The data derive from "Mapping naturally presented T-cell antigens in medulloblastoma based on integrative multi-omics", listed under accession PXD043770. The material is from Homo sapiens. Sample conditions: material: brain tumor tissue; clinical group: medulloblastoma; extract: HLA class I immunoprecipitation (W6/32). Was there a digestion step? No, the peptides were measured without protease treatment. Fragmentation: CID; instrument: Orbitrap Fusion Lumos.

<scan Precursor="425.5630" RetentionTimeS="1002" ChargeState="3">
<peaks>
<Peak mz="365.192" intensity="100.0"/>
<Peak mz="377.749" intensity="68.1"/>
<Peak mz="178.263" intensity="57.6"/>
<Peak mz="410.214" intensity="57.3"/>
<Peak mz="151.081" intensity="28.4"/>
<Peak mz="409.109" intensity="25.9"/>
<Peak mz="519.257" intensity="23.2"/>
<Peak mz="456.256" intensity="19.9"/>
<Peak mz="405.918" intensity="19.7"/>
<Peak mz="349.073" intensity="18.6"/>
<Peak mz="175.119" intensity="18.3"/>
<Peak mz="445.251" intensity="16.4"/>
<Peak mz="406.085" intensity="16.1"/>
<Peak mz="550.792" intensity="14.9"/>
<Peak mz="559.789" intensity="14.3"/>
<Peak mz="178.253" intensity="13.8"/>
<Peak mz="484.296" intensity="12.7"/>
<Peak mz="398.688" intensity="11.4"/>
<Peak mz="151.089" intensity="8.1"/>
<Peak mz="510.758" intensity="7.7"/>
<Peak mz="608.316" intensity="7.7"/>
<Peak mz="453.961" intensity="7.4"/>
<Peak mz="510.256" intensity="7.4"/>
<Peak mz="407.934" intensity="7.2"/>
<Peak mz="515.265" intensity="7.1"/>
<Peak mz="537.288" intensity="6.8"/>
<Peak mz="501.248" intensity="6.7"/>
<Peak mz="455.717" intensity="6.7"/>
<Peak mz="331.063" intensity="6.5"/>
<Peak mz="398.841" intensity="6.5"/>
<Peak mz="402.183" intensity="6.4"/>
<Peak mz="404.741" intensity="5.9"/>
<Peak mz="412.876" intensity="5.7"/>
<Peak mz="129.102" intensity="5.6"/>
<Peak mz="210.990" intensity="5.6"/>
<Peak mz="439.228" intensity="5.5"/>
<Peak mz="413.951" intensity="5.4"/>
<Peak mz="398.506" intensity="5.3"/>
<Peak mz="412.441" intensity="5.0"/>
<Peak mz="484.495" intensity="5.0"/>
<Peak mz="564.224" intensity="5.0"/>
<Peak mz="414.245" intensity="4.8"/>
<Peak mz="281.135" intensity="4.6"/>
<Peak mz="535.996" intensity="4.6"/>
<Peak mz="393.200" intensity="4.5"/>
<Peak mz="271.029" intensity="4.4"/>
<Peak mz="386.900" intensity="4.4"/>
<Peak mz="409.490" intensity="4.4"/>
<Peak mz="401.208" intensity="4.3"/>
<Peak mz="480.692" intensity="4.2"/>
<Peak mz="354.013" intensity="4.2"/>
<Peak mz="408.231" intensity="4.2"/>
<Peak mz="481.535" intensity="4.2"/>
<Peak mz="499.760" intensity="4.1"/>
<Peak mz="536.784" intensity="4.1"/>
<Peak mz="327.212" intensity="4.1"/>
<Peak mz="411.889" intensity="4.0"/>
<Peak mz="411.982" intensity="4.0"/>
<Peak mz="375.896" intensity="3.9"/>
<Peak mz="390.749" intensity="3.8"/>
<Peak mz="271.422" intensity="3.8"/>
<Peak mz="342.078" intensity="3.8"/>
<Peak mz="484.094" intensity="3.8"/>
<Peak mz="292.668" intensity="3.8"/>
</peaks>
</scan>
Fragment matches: {"175.119": "y1", "445.251": "y4", "410.214": "y7^2", "510.256": "y9^2", "559.789": "y10^2", "327.212": "b3", "456.256": "b4", "515.265": "b9^2", "292.668": "y5-NH3^2", "401.208": "y7-H2O^2", "501.248": "y9-H2O^2", "439.228": "b4-NH3", "510.758": "y9^2 13C"}
What it could be:
#1 RVAEMSRAQAR | very high, 99%
Formula: C50H91N21O16S
Precursor error: -0.1 ppm
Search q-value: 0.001
Protein's organism: Homo sapiens
Stretches of unproven order: M5-R7, A8-Q9